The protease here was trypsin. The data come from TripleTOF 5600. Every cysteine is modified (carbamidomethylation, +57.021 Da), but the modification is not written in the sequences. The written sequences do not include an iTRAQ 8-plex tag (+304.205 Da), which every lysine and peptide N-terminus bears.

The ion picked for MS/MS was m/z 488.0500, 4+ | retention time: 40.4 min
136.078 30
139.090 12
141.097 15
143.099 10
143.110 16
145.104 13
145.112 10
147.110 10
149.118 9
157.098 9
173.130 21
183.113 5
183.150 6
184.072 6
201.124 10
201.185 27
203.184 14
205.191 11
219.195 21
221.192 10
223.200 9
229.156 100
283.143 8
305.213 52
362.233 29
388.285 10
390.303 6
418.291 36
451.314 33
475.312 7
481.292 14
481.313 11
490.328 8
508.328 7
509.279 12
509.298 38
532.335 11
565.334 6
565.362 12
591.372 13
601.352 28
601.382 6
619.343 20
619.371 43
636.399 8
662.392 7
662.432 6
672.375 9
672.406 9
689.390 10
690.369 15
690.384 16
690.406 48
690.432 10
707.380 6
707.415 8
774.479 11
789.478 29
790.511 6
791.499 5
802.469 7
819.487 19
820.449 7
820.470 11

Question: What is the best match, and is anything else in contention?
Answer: LGGSAVISLEGKPL
Certainty: 99%

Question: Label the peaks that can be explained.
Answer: y2 (229.16), whole tag (305.21), b5 (690.41), b4 (619.37), b1 (418.29), b6 (789.48), b4-H2O (601.35), a4 (591.37), b3 (532.34), b5-H2O (672.41), b2 (475.31), a1 (390.30)